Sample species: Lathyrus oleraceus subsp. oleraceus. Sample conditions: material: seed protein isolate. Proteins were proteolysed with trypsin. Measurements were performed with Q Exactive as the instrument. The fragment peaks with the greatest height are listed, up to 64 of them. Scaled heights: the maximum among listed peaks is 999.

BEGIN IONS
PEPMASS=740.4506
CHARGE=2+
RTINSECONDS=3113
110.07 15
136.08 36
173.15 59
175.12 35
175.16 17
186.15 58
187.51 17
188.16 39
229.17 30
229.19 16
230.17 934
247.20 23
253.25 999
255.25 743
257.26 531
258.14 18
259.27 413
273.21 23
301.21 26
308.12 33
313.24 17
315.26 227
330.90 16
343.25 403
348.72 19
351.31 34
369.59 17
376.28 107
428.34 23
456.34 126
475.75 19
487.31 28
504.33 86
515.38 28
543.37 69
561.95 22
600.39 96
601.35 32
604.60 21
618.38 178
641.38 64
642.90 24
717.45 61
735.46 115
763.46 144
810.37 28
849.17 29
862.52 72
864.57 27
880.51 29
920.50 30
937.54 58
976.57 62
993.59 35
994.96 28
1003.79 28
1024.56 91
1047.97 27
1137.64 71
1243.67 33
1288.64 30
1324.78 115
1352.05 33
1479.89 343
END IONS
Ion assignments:
immonium Y	136.08
tag ion	230.17
int(LSG)	258.14
int(SGY)	308.12
a1	315.26
b1	343.25
y1	376.28
a2	428.34
b2	456.34
y2-17	487.31
y2	504.33
a3	515.38
b3	543.37
b4	600.39
y3-17	601.35
y3	618.38
y4	717.45
a5	735.46
b5	763.46
b6	862.52
y5	880.51
y6-17	920.50
y6	937.54
b7	976.57
y7	1024.56
precursor	1479.89
Best candidate: [TMT6plex]-LLSGYVNQK[TMT6plex]
How sure: 99%
PTMs: a TMT 6/10/11-plex tag on the N-terminus and a TMT 6/10/11-plex tag on K9
Monoisotopic mass: 1478.8863 Da
Precursor mass error: +0.3 ppm
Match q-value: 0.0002
Protein match: Calreticulin (KIW84_075632, A0A9D4VVH6)
Organism: Pisum sativum
Order not fixed by the main ion series: none